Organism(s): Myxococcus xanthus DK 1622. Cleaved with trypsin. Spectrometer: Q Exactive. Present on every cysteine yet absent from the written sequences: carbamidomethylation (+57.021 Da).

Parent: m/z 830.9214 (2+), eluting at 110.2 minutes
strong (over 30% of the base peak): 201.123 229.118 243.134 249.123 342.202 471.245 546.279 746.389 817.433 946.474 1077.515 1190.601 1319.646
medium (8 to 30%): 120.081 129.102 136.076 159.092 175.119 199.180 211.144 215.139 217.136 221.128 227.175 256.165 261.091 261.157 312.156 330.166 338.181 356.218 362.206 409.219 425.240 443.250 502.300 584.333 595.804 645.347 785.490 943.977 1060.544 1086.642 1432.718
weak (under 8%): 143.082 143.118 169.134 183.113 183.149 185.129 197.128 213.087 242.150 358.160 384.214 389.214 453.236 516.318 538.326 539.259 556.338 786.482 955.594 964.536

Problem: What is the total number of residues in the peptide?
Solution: 14 amino acid residues.

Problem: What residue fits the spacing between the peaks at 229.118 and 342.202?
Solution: Difference 113.084, in line with leucine or isoleucine (L/I) (residue mass 113.084).

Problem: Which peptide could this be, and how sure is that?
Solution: DLLELMEATVHAYR
Estimated probability: 99%

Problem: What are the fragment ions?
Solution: 229.118 = b2; 1077.515 = y9; 946.474 = y8; 201.123 = a2; 1190.601 = y10; 817.433 = y7; 342.202 = b3; 471.245 = b4; 243.134 = LE internal; 1319.646 = y11; 546.279 = y4; 746.389 = y6; 175.119 = y1; 409.219 = y3; 645.347 = y5; 584.333 = b5; 215.139 = LE-CO internal; 227.175 = LL internal; 443.250 = a4; 356.218 = LLE internal; 199.180 = LL-CO internal; 136.076 = imm Y; 261.091 = ME internal; 338.181 = y2; 1432.718 = y12; 595.804 = y10++; 556.338 = a5; 453.236 = b4-H2O; 539.259 = y9++

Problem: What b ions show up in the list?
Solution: b2, b3, b4 and b5.

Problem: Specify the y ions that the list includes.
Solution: y1, y2, y3, y4, y5, y6, y7, y8, y9, y10, y11 and y12.

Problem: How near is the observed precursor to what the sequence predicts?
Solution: Theory gives m/z 830.9218; the error is then -0.5 ppm.

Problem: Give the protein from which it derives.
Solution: Long-chain-fatty-acid CoA ligase (MXAN_1528, Q1DC43), residues 562 to 575.